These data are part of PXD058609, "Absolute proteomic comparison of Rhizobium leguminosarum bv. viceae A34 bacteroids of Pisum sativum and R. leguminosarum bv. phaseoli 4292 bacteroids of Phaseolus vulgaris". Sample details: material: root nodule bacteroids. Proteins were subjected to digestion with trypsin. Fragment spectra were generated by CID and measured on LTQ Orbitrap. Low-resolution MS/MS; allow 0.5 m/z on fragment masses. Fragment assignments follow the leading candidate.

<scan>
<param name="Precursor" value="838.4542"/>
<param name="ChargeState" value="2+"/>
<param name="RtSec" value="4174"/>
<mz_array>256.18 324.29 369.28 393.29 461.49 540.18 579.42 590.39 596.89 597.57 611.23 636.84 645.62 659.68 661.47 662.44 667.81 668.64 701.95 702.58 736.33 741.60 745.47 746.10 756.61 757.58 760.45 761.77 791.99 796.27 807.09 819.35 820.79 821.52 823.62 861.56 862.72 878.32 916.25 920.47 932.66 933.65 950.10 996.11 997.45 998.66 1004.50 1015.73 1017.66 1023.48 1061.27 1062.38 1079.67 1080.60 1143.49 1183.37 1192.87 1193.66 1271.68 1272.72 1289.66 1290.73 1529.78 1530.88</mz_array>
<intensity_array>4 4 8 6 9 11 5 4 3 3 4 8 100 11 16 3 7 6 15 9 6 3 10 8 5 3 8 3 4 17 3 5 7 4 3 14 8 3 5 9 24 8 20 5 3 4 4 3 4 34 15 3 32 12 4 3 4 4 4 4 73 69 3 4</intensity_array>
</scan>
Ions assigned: b3-H2O at 256.18; b4-H2O at 369.28; y4 at 461.49; y10^2+ at 540.18; b6-H2O at 579.42; y5 at 590.39; y11^2+ at 596.89; y12^2+ at 645.62; y6 at 661.47; y6 M+1 at 662.44; y13^2+ at 701.95; y14^2+ at 745.47; y7 at 760.45; y8 at 861.56; y8 M+1 at 862.72; y9 at 932.66; y9 M+1 at 933.65; b10 at 1015.73; y10 at 1079.67; y10 M+1 at 1080.60; y11 at 1192.87; y12-H2O at 1271.68; y12 at 1289.66; y12 M+1 at 1290.73; b15 at 1529.78
Top candidate: GESLPIFATVAEGKEK - very high, 99%
Modifications: none; Theoretical neutral mass: 1674.8829 Da; Mass error: +6.6 ppm; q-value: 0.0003; Source protein: Succinate--CoA ligase [ADP-forming] subunit alpha (sucD, A0A8I2GV05); Location: 54-69; Residues whose order the peaks leave open: G1-E2, G13-E15